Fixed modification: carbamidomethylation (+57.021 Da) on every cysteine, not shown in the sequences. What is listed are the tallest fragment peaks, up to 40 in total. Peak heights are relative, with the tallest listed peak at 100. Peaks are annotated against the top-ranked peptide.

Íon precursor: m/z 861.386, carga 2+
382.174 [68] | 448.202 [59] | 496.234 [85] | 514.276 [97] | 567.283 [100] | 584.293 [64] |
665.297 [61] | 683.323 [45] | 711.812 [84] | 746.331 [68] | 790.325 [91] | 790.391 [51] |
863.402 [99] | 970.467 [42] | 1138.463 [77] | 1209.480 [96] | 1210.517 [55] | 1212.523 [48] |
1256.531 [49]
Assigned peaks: 448.202 (y(4)+) | 746.331 (y(7)+ +PNS) | 1138.463 (y(10)+ +DNY) | 1209.480 (y(11)+ +A) | 711.812 (y(13)++ +NV) | 584.293 (b(6)+) | 496.234 (b(5)-NH3+) | 567.283 (b(6)-NH3+) | 1256.531 (b(12)-H2O+)
Call: GLENVADNYPNSDEGK (90%)
Theoretical neutral mass: 1720.7540 Da; Matched intensity: 51%; Bonds covered: 5 of 15; Protein's organism: Flavobacterium johnsoniae; Order not shown by the fragments: G1-E3, N4-V5, D7-Y9, P10-S12, D13-K16

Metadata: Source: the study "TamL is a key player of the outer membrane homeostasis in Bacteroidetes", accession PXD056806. The sample under study is from Flavobacterium johnsoniae. Protease used: trypsin. Data acquired on timsTOF Pro.